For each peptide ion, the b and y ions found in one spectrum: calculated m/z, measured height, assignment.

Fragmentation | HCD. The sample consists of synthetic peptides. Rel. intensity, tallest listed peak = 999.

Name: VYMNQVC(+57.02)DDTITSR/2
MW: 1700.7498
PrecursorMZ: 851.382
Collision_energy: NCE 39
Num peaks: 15
175.1190 523 y1
262.1510 198 y2
263.1390 587 b2
363.1987 366 y3
394.1795 26 b3
476.2827 186 y4
508.2224 29 b4
577.3304 999 y5
692.3574 537 y6
807.3843 217 y7
967.4149 771 y8
1066.4834 374 y9
1194.5419 110 y10
1308.5848 142 y11
1439.6254 76 y12

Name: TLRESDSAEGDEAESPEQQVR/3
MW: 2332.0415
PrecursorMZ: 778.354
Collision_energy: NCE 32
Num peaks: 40
175.1190 137 y1
215.1390 21 b2
265.6559 5 y4++
274.1874 80 y2
351.6745 7 b6++
371.2401 46 b3
378.7036 388 y6++
395.1905 18 b7++
402.2459 92 y3
422.2196 147 y7++
430.7090 33 b8++
495.2303 99 b9++
500.2827 24 b4
523.7411 28 b10++
530.3045 200 y4
581.2546 169 b11++
587.3148 42 b5
645.7759 77 b12++
659.3471 120 y5
681.2944 45 b13++
702.3417 189 b6
737.3262 8 y13++
745.8157 12 b14++
756.3999 999 y6
789.3737 135 b7
843.4319 830 y7
860.4108 331 b8
972.4745 469 y8
989.4534 317 b9
1043.5116 246 y9
1046.4749 118 b10
1161.5018 260 b11
1172.5542 56 y10
1287.5812 22 y11
1290.5444 151 b12
1344.6027 44 y12
1361.5815 75 b13
1473.6453 11 y13
1490.6241 69 b14
1577.6561 44 b15

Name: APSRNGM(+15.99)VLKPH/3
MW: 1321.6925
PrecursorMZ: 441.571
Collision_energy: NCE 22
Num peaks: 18
156.0768 100 y1
169.0972 126 b2
247.6579 36 y4++
253.1295 196 y2
297.1921 59 y5++
365.6687 206 b7++
381.2245 109 y3
412.2303 52 b4
415.2029 172 b8++
471.7449 70 b9++
494.3085 247 y4
534.2925 56 y9++
577.8086 999 y10++
584.3188 121 b11++
593.3770 99 y5
626.3350 774 y11++
730.3301 48 b7
829.3985 55 b8